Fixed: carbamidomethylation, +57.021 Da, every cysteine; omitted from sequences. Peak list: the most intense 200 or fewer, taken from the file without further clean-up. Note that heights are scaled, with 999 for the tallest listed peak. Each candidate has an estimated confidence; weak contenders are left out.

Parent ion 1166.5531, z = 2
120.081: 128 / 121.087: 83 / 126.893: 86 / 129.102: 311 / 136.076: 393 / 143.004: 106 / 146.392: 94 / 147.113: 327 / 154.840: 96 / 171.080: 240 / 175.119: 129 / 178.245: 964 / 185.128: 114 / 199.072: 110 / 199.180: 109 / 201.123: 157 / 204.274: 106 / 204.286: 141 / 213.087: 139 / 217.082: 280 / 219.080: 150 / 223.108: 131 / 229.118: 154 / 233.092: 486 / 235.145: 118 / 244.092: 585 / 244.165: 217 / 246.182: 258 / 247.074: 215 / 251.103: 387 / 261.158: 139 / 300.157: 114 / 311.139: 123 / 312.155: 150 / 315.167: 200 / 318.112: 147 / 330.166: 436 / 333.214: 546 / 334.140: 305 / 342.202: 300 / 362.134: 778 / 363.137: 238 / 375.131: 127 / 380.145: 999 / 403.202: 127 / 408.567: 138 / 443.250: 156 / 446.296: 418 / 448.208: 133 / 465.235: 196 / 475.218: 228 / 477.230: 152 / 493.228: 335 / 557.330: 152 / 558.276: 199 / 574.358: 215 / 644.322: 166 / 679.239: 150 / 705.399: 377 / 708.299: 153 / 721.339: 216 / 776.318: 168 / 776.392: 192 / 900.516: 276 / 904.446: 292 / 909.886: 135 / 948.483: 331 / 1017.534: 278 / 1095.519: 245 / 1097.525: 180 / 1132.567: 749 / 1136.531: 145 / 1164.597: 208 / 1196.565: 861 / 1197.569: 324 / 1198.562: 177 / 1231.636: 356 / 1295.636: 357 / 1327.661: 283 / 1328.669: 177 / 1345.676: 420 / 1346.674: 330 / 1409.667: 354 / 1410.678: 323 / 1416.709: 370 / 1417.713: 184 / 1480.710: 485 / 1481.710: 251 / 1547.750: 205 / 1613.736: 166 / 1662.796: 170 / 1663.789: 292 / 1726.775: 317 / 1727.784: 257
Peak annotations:
129.102	y1-H2O
136.076	Y immonium
147.113	y1
199.072	internal-SE-H2O
201.123	internal-VT
217.082	internal-SE
219.080	internal-DM-CO
223.108	a2
229.118	internal-LD
233.092	b2-H2O
244.092	internal-NE
246.182	y2
247.074	internal-DM
251.103	b2
312.155	internal-SEL-H2O
315.167	internal-NVT
318.112	internal-DMA
330.166	internal-SEL
333.214	y3
342.202	internal-LLD
362.134	b3-H2O
363.137	b3-H2O 13C
375.131	internal-NEM
380.145	b3
443.250	internal-SELL
446.296	y4
465.235	a4
475.218	b4-H2O
493.228	b4
557.330	y5-NH3
574.358	y5
705.399	y6
721.339	b6
948.483	y8
1095.519	y9
1132.567	y10-CH4SO
1136.531	b10
1196.565	y10
1197.569	y10 13C
1198.562	y10 13C2
1231.636	y11-CH4SO
1295.636	y11
1345.676	y12-CH4SO
1346.674	y12-CH4SO 13C
1409.667	y12
1410.678	y12 13C
1416.709	y13-CH4SO
1417.713	y13-CH4SO 13C
1480.710	y13
1481.710	y13 13C
1547.750	y14-CH4SO
1726.775	y15
1727.784	y15 13C
Sequence: YSELLDMANVTM(+15.99)NEMQLSVK
Confidence in the match: high, 90%
Elemental formula: C98H162N24O35S3
Intensity explained: 69%
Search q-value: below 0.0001
Precursor neutral mass: 2331.092 Da

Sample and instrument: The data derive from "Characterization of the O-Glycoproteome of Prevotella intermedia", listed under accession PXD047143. Taxon: Prevotella intermedia ATCC 25611 = DSM 20706. Conditions of this sample: strain: ATCC 25611. enzyme=trypsin. Instrument of acquisition: Orbitrap Fusion Lumos.